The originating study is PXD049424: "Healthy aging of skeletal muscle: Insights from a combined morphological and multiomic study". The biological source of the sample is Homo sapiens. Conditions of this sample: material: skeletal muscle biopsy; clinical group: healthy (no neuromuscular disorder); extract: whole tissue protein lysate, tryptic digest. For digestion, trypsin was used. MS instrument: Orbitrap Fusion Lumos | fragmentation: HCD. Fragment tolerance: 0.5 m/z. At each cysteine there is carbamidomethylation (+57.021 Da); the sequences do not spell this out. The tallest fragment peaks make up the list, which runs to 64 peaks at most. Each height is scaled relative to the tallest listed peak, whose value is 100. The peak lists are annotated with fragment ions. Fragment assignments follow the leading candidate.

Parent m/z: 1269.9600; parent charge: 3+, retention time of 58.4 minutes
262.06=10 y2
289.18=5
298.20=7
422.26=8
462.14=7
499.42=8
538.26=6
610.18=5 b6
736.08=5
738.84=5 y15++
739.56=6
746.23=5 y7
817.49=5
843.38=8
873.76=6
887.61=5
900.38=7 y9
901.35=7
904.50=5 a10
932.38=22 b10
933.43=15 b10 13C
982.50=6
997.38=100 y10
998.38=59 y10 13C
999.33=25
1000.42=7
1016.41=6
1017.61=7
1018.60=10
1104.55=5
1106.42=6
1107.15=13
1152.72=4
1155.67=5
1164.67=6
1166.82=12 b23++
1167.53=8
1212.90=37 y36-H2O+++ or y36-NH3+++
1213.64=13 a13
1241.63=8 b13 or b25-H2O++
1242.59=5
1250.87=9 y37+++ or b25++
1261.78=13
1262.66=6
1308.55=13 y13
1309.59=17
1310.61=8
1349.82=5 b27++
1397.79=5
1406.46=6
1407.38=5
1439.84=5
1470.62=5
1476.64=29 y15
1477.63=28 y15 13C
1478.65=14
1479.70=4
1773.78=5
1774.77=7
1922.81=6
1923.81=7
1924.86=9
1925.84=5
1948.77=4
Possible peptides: {"GPTRPTPPGAPPDEVYLSDSPAEPAPTIPGPPSQGDSR": "highly likely, 90%"}
Modifications: none; Elemental formula: C166H255N45O58; Theoretical neutral mass: 3806.8388 Da; Mass error: +5.1 ppm; Intensity explained: 54%; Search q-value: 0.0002; From protein: Synaptopodin 2-like protein (SYNPO2L, Q9H987); Location: 161-198; Organism: Homo sapiens; Measured neutral mass: 3806.858 Da; Order not fixed by the main ion series: G1-T6, P7-A10, P11-E23, P24-A25, P26-T27, G30-P31, P32-D36, S37-R38